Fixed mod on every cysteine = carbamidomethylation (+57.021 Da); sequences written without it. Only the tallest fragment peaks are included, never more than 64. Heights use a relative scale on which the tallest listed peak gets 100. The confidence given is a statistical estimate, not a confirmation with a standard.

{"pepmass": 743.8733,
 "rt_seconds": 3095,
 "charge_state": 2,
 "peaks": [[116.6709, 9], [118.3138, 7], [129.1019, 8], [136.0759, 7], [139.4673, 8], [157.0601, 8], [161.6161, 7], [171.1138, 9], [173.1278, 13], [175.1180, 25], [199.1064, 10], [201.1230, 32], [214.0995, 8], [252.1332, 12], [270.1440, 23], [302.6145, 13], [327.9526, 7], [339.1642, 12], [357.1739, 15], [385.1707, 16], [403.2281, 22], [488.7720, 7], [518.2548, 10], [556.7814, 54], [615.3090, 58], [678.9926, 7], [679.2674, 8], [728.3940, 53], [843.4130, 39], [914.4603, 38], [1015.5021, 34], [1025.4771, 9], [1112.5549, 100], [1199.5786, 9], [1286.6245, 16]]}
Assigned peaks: 175.12: y1 +R | 403.23: y3 +LD | 518.25: y4 +D | 615.31: y5 +P | 728.39: y6 +L | 843.41: y7 +D | 914.46: y8 +A | 1015.50: y9 +T | 1112.55: y10 +P | 556.78: y10 2+ | 1199.58: y11 +S | 1286.62: y12 +S | 201.12: b2 +LS | 270.14: b3-H2O | 357.17: b4-H2O | 173.13: a2 | 171.11: internal PT-CO | 199.11: internal PT | 385.17: internal PTAD
Candidates:
* LSSSPTADLPDLDR: 99%
Modifications: none
Theoretical neutral mass: 1485.7311 Da
Error: +0.6 ppm
Cleavages seen: 11 of 13
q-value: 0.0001
Source protein: Fatty acid synthase subunit beta (ASPBRDRAFT_194025, A0A1L9UV02)
Position in protein: 1145-1158
Organism: Aspergillus brasiliensis
Stretches of unproven order: L1-S2, L12-D13

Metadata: Sample from Aspergillus brasiliensis CBS 101740. Conditions of this sample: strain: CBS 101740; material: conidia; treatment: pulsed light; dose: 1.24 J/cm2. Proteins were subjected to digestion with trypsin. For these measurements the instrument was Q Exactive HF.